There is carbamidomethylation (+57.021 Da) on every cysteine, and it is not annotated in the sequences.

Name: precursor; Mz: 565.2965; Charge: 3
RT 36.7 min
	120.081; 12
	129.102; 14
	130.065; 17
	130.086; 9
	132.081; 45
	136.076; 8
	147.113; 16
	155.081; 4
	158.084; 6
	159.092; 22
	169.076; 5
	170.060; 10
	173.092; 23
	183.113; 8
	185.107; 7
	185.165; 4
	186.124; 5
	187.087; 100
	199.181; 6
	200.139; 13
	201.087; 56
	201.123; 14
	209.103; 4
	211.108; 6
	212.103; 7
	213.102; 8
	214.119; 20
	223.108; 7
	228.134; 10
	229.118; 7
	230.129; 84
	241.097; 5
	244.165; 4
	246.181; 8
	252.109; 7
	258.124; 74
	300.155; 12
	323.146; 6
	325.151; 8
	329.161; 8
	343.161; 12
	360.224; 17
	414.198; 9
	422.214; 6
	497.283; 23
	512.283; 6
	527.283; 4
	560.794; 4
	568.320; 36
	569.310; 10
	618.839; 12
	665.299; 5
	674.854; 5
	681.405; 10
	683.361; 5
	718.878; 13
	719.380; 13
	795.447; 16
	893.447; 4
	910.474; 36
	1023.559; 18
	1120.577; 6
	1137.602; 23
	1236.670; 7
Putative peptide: AWAEVNLDNIAHNVK
Assignment confidence: 98%
Modified residues: none | Precursor error: +5.5 ppm | Share of listed intensity explained: 72% | Cleavages seen: 13 of 14 | Taxon: Acetivibrio thermocellus | Neutral mass: 1692.868 Da | Stretches of unproven order: A1-W2
Fragment assignments: {"y1-H2O": 129.102, "y1-NH3": 130.086, "y1": 147.113, "Imm-W": 159.092, "int AE-CO": 173.092, "int VN-CO": 186.124, "int NL-CO": 200.139, "int AE": 201.087, "int EV-CO": 201.123, "int AH": 209.103, "int EV-H2O": 211.108, "int VN": 214.119, "int NL": 228.134, "int EV": 229.118, "a2": 230.129, "y2": 246.181, "int HN": 252.109, "b2": 258.124, "int AEV": 300.155, "int AHN": 323.146, "int EVN-H2O": 325.151, "b3": 329.161, "int EVN": 343.161, "y3": 360.224, "int AEVN": 414.198, "int AHNV": 422.214, "y4": 497.283, "y9²⁺": 512.283, "y10-NH3²⁺": 560.794, "y5": 568.320, "y10²⁺": 569.310, "y11²⁺": 618.839, "y6": 681.405, "y12²⁺": 683.361, "y13²⁺": 718.878, "y13²⁺ isotope": 719.380, "y7": 795.447, "y8-NH3": 893.447, "y8": 910.474, "y9": 1023.559, "y10-NH3": 1120.577, "y10": 1137.602, "y11": 1236.670}

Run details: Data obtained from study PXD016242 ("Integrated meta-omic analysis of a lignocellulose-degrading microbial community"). A cellulose-degrading, methane-producing microbial consortium (SEM1b) enriched from a biogas reactor was grown on spruce cellulose and sampled over its life cycle at eight time points in triplicate flasks. Metaproteomics, with metatranscriptomics and metabolomics, was used to estimate absolute protein and RNA levels and protein-to-RNA ratios per population over time. Conditions of this sample: organism: SEM1b microbial consortium (Ruminiclostridium thermocellum, Coprothermobacter proteolyticus, Methanothermobacter thermautotrophicus and others); material: cells from culture; medium: spruce cellulose medium; time: 23 h. Proteolysis was carried out with trypsin. Instrument = Q Exactive; fragmentation = HCD.